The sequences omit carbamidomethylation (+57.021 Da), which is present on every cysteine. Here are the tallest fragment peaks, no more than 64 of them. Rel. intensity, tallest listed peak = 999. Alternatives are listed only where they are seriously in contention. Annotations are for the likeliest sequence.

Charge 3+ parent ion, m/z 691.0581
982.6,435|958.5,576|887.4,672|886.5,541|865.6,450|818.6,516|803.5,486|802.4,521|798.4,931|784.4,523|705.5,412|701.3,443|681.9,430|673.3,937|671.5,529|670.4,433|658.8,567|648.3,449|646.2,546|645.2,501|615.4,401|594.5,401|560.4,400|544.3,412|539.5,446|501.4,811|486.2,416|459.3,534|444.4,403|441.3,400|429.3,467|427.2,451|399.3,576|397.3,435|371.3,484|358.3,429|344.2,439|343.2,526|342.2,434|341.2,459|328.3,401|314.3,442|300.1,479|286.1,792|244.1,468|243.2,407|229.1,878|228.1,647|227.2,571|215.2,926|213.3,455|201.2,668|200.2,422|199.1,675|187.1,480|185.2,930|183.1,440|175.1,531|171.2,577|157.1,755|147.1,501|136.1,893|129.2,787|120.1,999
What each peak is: 147.1 -> y1, 486.2 -> y4, 615.4 -> y5, 701.3 -> y13++, 444.4 -> b4, 670.4 -> b6, 798.4 -> b8
Proposed sequence: TRGEILAGISSEEIELLIK (confident, 99%)
Mods: none | Elemental formula: C91H159N23O31 | Bonds covered: 6 of 18 | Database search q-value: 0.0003 | Residues whose order the peaks leave open: T1-E4, A7-G8, I9-I14

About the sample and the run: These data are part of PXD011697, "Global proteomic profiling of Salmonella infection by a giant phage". Species of origin: Salmonella phage SPN3US. Recorded for this sample: material: cells; medium: M9CA medium with glucose. Protease used: trypsin. The spectra were recorded on Orbitrap Fusion Lumos. Expect fragment mass errors of up to 0.5 m/z.